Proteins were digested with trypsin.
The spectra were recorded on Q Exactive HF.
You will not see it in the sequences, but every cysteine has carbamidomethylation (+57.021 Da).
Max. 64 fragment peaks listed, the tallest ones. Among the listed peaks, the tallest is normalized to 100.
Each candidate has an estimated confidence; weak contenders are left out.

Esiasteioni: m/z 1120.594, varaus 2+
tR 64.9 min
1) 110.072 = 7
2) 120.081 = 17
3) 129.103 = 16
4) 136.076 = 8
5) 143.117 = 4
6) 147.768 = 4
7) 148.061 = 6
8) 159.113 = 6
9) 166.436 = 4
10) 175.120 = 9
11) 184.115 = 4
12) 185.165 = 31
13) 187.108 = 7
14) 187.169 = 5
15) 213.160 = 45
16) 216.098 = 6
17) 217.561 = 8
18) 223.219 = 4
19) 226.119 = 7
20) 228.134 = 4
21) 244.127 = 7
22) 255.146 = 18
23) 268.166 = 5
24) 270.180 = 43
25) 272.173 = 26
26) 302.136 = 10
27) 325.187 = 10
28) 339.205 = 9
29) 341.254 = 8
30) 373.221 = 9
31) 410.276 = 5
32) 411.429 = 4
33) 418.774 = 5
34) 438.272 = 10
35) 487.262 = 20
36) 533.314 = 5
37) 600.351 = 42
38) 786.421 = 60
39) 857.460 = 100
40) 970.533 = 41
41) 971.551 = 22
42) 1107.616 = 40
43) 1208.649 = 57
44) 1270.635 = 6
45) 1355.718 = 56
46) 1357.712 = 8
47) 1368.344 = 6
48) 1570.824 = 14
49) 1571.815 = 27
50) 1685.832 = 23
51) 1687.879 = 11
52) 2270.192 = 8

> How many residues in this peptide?
It has 20 residues.

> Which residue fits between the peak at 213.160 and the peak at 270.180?
Taking the difference yields 57.020, in agreement with glycine (G), residue mass 57.021.

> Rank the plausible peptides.
VLGVSVDSQFTHLAWINTPR
Estimated probability: 0.99

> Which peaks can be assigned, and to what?
110.072 imm H | 120.081 imm F | 159.113 internal VS-CO | 175.120 y1 | 185.165 a2 | 187.108 internal VS | 213.160 b2 | 216.098 internal SQ | 226.119 internal GVS-H2O | 228.134 internal IN | 244.127 internal GVS | 255.146 y2-NH3 | 270.180 b3 | 272.173 y2 | 302.136 internal SVD | 373.221 y3 | 438.272 b5-H2O | 487.262 y4 | 600.351 y5 | 786.421 y6 | 857.460 y7 | 970.533 y8 | 1107.616 y9 | 1208.649 y10 | 1270.635 b12 | 1355.718 y11 | 1570.824 y13 | 1685.832 y14

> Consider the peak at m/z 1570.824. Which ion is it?
That peak, m/z 1570.824, is y13: the last 13 residues (SQFTHLAWINTPR), charge 1+.

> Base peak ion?
Peak m/z 857.460 -> y7: the last 7 residues (AWINTPR), charge 1+.

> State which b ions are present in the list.
b2, b3 and b12.

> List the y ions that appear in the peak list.
y1, y2, y3, y4, y5, y6, y7, y8, y9, y10, y11, y13 and y14.